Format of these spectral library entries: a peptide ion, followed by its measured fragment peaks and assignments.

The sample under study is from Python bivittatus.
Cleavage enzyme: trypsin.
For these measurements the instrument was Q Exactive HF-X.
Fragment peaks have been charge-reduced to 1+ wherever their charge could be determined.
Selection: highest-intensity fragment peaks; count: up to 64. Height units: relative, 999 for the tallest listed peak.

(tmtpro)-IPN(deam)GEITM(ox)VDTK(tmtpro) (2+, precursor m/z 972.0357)
pic 110.072 intensité 22
pic 138.055 intensité 23
pic 175.119 intensité 24
pic 230.170 intensité 69
pic 232.177 intensité 25
pic 233.180 intensité 54
pic 248.194 intensité 16
pic 288.203 intensité 34
pic 304.230 intensité 29
pic 305.214 intensité 232 [tag ion]
pic 323.225 intensité 51
pic 388.292 intensité 31
pic 390.304 intensité 374 [a1]
pic 399.151 intensité 33 [internal PN(deam)GE]
pic 417.295 intensité 30
pic 418.298 intensité 999 [b1]
pic 451.320 intensité 152 [y1]
pic 484.240 intensité 19
pic 512.235 intensité 38 [internal PN(deam)GEI]
pic 552.368 intensité 264 [y2]
pic 613.284 intensité 21 [internal PN(deam)GEIT]
pic 630.378 intensité 214 [b3]
pic 667.394 intensité 114 [y3]
pic 766.463 intensité 62 [y4]
pic 816.444 intensité 26 [b5]
pic 823.486 intensité 45
pic 849.500 intensité 55 [y5-CH4SO]
pic 857.529 intensité 38
pic 859.385 intensité 23
pic 907.508 intensité 20
pic 910.416 intensité 75
pic 913.499 intensité 22 [y5]
pic 929.525 intensité 28 [b6]
pic 950.547 intensité 82 [y6-CH4SO]
pic 954.006 intensité 20
pic 974.413 intensité 54
pic 1014.546 intensité 47 [y6]
pic 1063.633 intensité 30 [y7-CH4SO]
pic 1088.554 intensité 21
pic 1127.630 intensité 17 [y7]
pic 1249.695 intensité 177 [y9-CH4SO]
pic 1252.848 intensité 65
pic 1300.638 intensité 36
pic 1305.650 intensité 41
pic 1313.695 intensité 110 [y9]
pic 1318.719 intensité 17
pic 1327.707 intensité 25 [b10-CH4SO]
pic 1364.728 intensité 38 [y10-CH4SO]
pic 1391.704 intensité 17 [b10]
pic 1428.728 intensité 22 [y10]
pic 1443.764 intensité 60
pic 1461.776 intensité 559 [y11-CH4SO]
pic 1507.764 intensité 36 [y11-H2O]
pic 1525.774 intensité 373 [y11]
pic 1717.929 intensité 124
pic 1721.944 intensité 25
pic 1722.941 intensité 62
pic 1781.927 intensité 51
pic 1783.910 intensité 14
pic 1785.927 intensité 18
pic 1786.942 intensité 35
pic 1861.055 intensité 24
pic 1879.068 intensité 381
pic 1925.055 intensité 19
Confidence: firm

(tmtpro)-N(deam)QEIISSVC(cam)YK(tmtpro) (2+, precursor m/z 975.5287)
pic 136.076 intensité 59 [imm Y]
pic 138.055 intensité 26
pic 141.102 intensité 42
pic 169.097 intensité 53
pic 170.081 intensité 22
pic 175.119 intensité 24
pic 198.076 intensité 32
pic 230.170 intensité 133
pic 232.177 intensité 24
pic 233.180 intensité 60
pic 257.110 intensité 19
pic 267.097 intensité 120
pic 285.108 intensité 25
pic 305.214 intensité 143 [tag ion]
pic 323.225 intensité 103
pic 366.166 intensité 53
pic 388.288 intensité 31
pic 394.254 intensité 56
pic 419.238 intensité 20
pic 420.241 intensité 702 [b1]
pic 451.320 intensité 218 [y1]
pic 533.316 intensité 45
pic 535.317 intensité 35
pic 548.300 intensité 53 [b2]
pic 561.310 intensité 58
pic 562.351 intensité 19
pic 563.312 intensité 94
pic 614.384 intensité 108 [y2]
pic 671.385 intensité 45
pic 677.342 intensité 134 [b3]
pic 681.391 intensité 27
pic 762.430 intensité 45 [a4]
pic 774.414 intensité 233 [y3]
pic 790.426 intensité 178 [b4]
pic 826.441 intensité 19
pic 873.482 intensité 71 [y4]
pic 890.526 intensité 37
pic 903.511 intensité 158 [b5]
pic 960.515 intensité 117 [y5]
pic 990.542 intensité 52 [b6]
pic 1047.547 intensité 228 [y6]
pic 1059.563 intensité 34 [b7-H2O]
pic 1060.525 intensité 65
pic 1077.574 intensité 45 [b7]
pic 1158.633 intensité 50 [b8-H2O]
pic 1160.630 intensité 132 [y7]
pic 1176.644 intensité 54 [b8]
pic 1273.716 intensité 52 [y8]
pic 1336.676 intensité 52 [b9]
pic 1374.692 intensité 44
pic 1402.762 intensité 24 [y9]
pic 1499.737 intensité 36 [b10]
pic 1513.791 intensité 51 [y10-NH3]
pic 1530.816 intensité 191 [y10]
pic 1574.942 intensité 25
pic 1645.841 intensité 41
pic 1717.871 intensité 20
pic 1720.889 intensité 29
pic 1770.885 intensité 31
pic 1775.902 intensité 60
pic 1788.909 intensité 233
pic 1793.927 intensité 467
pic 1932.026 intensité 84
pic 1950.046 intensité 999 [precursor]
Confidence: firm

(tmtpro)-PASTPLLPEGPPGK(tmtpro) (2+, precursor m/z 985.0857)
pic 110.072 intensité 46
pic 120.081 intensité 54
pic 138.055 intensité 86
pic 175.119 intensité 46
pic 211.144 intensité 46 [internal PL]
pic 230.170 intensité 249
pic 232.177 intensité 45
pic 233.180 intensité 113
pic 284.124 intensité 63 [internal PEG]
pic 305.214 intensité 276 [tag ion]
pic 323.225 intensité 216
pic 388.288 intensité 75
pic 420.241 intensité 68
pic 425.148 intensité 49
pic 443.160 intensité 41
pic 445.309 intensité 97 [a2]
pic 451.320 intensité 246 [y1]
pic 473.304 intensité 347 [b2]
pic 508.341 intensité 86 [y2]
pic 519.309 intensité 51
pic 532.342 intensité 66 [a3]
pic 542.327 intensité 58 [b3-H2O]
pic 548.373 intensité 35
pic 560.336 intensité 435 [b3]
pic 599.346 intensité 41
pic 605.394 intensité 271 [y3]
pic 617.358 intensité 109
pic 633.389 intensité 203 [a4]
pic 643.374 intensité 335 [b4-H2O]
pic 661.384 intensité 999 [b4]
pic 702.447 intensité 866 [y4]
pic 759.469 intensité 872 [y5]
pic 773.485 intensité 36
pic 778.463 intensité 37
pic 825.427 intensité 96
pic 828.439 intensité 52
pic 830.445 intensité 75
pic 843.527 intensité 176 [a6]
pic 870.503 intensité 45 [y6-H2O]
pic 871.521 intensité 790 [b6]
pic 888.511 intensité 89 [y6]
pic 898.496 intensité 34
pic 921.514 intensité 40
pic 949.538 intensité 55
pic 956.609 intensité 179
pic 967.062 intensité 75
pic 967.555 intensité 107 [y7-H2O]
pic 976.078 intensité 43 [precursor-H2O++]
pic 1098.648 intensité 247 [y8]
pic 1151.654 intensité 58
pic 1153.662 intensité 35
pic 1210.703 intensité 134 [b9]
pic 1267.722 intensité 109 [b10]
pic 1308.785 intensité 475 [y10]
pic 1409.831 intensité 54 [y11]
pic 1496.867 intensité 39 [y12]
pic 1664.948 intensité 47
pic 1740.001 intensité 38
pic 1809.024 intensité 323
pic 1812.036 intensité 374
pic 1812.865 intensité 105
pic 1905.000 intensité 74
pic 2264.157 intensité 107
pic 2269.177 intensité 48
Confidence: firm

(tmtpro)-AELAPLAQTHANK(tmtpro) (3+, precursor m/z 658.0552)
pic 110.072 intensité 569 [imm H]
pic 116.071 intensité 39
pic 120.081 intensité 252
pic 136.076 intensité 74
pic 175.119 intensité 81
pic 179.170 intensité 33
pic 183.149 intensité 82 [internal PL-CO]
pic 200.103 intensité 37 [internal AQ]
pic 209.103 intensité 73 [internal HA]
pic 211.119 intensité 30 [internal TH-CO]
pic 211.144 intensité 89 [internal PL]
pic 230.170 intensité 226
pic 232.177 intensité 51
pic 233.180 intensité 108
pic 239.114 intensité 63 [internal TH]
pic 258.091 intensité 51
pic 282.181 intensité 76 [internal LAP]
pic 283.140 intensité 32
pic 288.203 intensité 33
pic 305.214 intensité 356 [tag ion]
pic 323.225 intensité 306
pic 348.256 intensité 51 [a1]
pic 376.253 intensité 123 [b1]
pic 388.289 intensité 181
pic 393.252 intensité 47
pic 410.240 intensité 42 [internal PLAQ]
pic 418.299 intensité 40
pic 437.757 intensité 37 [y5++]
pic 442.273 intensité 48
pic 451.320 intensité 420 [y1]
pic 505.294 intensité 192 [b2]
pic 537.304 intensité 30 [y7++]
pic 548.335 intensité 44 [y2-NH3]
pic 548.373 intensité 133
pic 565.363 intensité 310 [y2]
pic 590.384 intensité 47 [a3]
pic 618.378 intensité 336 [b3]
pic 636.401 intensité 394 [y3]
pic 661.423 intensité 36 [a4]
pic 671.404 intensité 42 [b4-H2O]
pic 689.416 intensité 999 [b4]
pic 715.322 intensité 36
pic 773.460 intensité 324 [y4]
pic 786.468 intensité 135 [b5]
pic 874.507 intensité 112 [y5]
pic 899.554 intensité 140 [b6]
pic 970.590 intensité 128 [b7]
pic 985.546 intensité 37 [y6-NH3]
pic 1073.603 intensité 38 [y7]
pic 1095.670 intensité 79
pic 1098.646 intensité 48 [b8]
pic 1122.605 intensité 40
pic 1155.666 intensité 64
pic 1181.686 intensité 41 [b9-H2O]
pic 1199.697 intensité 81 [b9]
pic 1232.688 intensité 46
pic 1250.782 intensité 118
pic 1283.738 intensité 191 [y9]
pic 1318.745 intensité 30 [b10-H2O]
pic 1379.724 intensité 44
pic 1649.872 intensité 44
pic 1751.986 intensité 50
pic 1812.001 intensité 81
pic 1816.022 intensité 105
Confidence: firm